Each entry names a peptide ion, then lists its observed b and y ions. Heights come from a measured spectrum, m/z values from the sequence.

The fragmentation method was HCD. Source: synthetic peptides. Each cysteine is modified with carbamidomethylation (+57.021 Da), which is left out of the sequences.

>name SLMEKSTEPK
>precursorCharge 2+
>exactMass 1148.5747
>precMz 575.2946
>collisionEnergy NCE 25
Mass                Relative intensity  Annotation
147.113             4                   y1
201.123             38                  b2
244.166             100                 y2
332.164             9                   b3
373.208             2                   y3
389.194             3                   b7²⁺
409.716             3                   y7²⁺
461.206             11                  b4
474.256             4                   y4
475.237             88                  y8²⁺
531.779             16                  y9²⁺
561.288             26                  y5
589.301             4                   b5
676.333             3                   b6
689.383             25                  y6
777.381             3                   b7
818.425             35                  y7
906.424             59                  b8
949.466             53                  y8
END

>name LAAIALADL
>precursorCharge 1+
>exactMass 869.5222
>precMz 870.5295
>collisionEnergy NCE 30
Mass                Relative intensity  Annotation
132.102             6                   y1
185.128             31                  b2
247.129             8                   y2
256.166             88                  b3
318.166             4                   y3
369.250             50                  b4
431.250             4                   y4
440.287             100                 b5
553.371             19                  b6
624.408             7                   b7
739.435             8                   b8
END

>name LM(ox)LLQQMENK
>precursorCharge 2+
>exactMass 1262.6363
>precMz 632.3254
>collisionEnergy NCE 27
Mass                Relative intensity  Annotation
147.113             9                   y1
261.127             58                  b2
261.156             15                  y2
374.211             47                  b3
389.182             2                   y6²⁺
390.198             9                   y3
487.295             10                  b4
502.266             5                   y8²⁺
521.239             16                  y4
575.783             13                  y9²⁺
615.353             3                   b5
649.297             17                  y5
743.412             3                   b6
777.356             37                  y6
874.453             3                   b7
890.440             47                  y7
1003.524            100                 y8
1150.559            7                   y9
END

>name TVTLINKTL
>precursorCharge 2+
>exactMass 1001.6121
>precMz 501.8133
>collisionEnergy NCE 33
Mass                Relative intensity  Annotation
132.102             73                  y1
201.123             100                 b2
233.150             12                  y2
302.171             25                  b3
361.245             26                  y3
475.287             34                  y4
588.372             29                  y5
701.456             19                  y6
802.503             45                  y7
871.525             9                   b8
END

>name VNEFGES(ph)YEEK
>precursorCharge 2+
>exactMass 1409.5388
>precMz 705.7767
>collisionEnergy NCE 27
Mass                Relative intensity  Annotation
147.113             13                  y1
214.119             100                 b2
276.155             10                  y2
343.161             75                  b3
568.261             11                  y4
735.260             13                  y5
864.302             9                   y6
921.324             86                  y7
1068.392            67                  y8
1197.435            33                  y9
1311.478            19                  y10
END

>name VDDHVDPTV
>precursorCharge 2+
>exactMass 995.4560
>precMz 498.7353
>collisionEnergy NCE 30
Mass                Relative intensity  Annotation
110.071             4                   Imm-H
118.086             58                  y1
215.103             5                   b2
219.134             15                  y2
316.187             10                  y3
341.146             11                  b6²⁺
440.196             17                  b8²⁺
467.188             26                  b4
566.257             23                  b5
681.284             100                 b6
778.337             20                  b7
879.384             22                  b8
END

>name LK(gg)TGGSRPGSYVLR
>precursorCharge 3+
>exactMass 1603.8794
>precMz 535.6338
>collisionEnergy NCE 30
Mass                Relative intensity  Annotation
175.119             2                   y1
356.229             4                   b2
457.277             2                   b3
546.301             1                   y10²⁺
574.812             19                  y11²⁺
625.336             100                 y12²⁺
746.405             18                  y13²⁺
791.441             3                   y7
END

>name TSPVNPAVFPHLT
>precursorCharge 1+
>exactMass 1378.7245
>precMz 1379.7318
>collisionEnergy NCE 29
Mass                Relative intensity  Annotation
370.208             44                  y3
467.261             100                 y4
499.251             11                  b5
596.304             8                   b6
614.330             83                  y5
667.341             13                  b7
713.398             16                  y6
766.409             32                  b8
881.488             59                  y8
913.478             48                  b9
995.531             9                   y9
1147.589            32                  b11
1191.652            19                  y11
1260.674            51                  b12
END

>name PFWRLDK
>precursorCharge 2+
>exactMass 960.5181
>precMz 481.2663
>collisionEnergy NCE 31
Mass                Relative intensity  Annotation
147.113             14                  y1
245.128             23                  b2
262.140             5                   y2
294.158             2                   b4²⁺
359.206             2                   y5²⁺
375.224             3                   y3
408.214             13                  b6²⁺
431.208             1                   b3
432.740             13                  y6²⁺
531.325             8                   y4
587.309             6                   b4
700.393             11                  b5
717.404             100                 y5
815.420             22                  b6
864.473             100                 y6
END

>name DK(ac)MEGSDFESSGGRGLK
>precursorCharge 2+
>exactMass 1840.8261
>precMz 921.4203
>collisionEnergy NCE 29
Mass                Relative intensity  Annotation
147.113             8                   y1
286.140             100                 b2
317.218             3                   y3
417.180             30                  b3
519.272             2                   y10²⁺
546.223             9                   b4
587.362             11                  y6
603.244             2                   b5
648.813             3                   y13²⁺
674.394             10                  y7
713.334             7                   y14²⁺
761.426             24                  y8
778.854             21                  y15²⁺
805.303             4                   b7
863.907             24                  y16²⁺
890.469             18                  y9
1037.537            22                  y10
1152.564            16                  y11
1239.596            11                  y12
1296.618            38                  y13
1425.661            18                  y14
1556.701            16                  y15
END

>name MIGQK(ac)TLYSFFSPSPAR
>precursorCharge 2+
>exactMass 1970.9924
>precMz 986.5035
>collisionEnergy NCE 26
Mass                Relative intensity  Annotation
175.119             4                   y1
245.132             13                  b2
302.153             4                   b3
343.209             8                   y3
430.212             13                  b4
527.294             56                  y5
600.317             17                  b5
614.326             56                  y6
701.365             5                   b6
761.394             33                  y7
771.887             4                   b13²⁺
814.449             10                  b7
864.441             29                  y15²⁺
908.462             38                  y8
920.983             5                   y16²⁺
977.512             39                  b8
995.495             84                  y9
1158.558            100                 y10
1271.642            60                  y11
1358.681            3                   b11
1372.690            86                  y12
1445.713            4                   b12
1542.795            37                  y13
1727.875            15                  y15
END

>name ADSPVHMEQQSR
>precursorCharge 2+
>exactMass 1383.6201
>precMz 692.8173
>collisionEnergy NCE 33
Mass                Relative intensity  Annotation
175.119             11                  y1
187.071             12                  b2
262.151             5                   y2
274.103             10                  b3
371.156             9                   b4
390.210             6                   y3
458.209             95                  y7²⁺
470.225             6                   b5
507.743             12                  y8²⁺
518.268             19                  y4
556.269             62                  y9²⁺
599.785             100                 y10²⁺
607.283             16                  b6
647.311             38                  y5
657.299             9                   y11²⁺
738.324             6                   b7
778.351             84                  y6
867.367             3                   b8
915.410             85                  y7
995.425             3                   b9
1014.479            21                  y8
1111.531            15                  y9
1198.563            3                   y10
END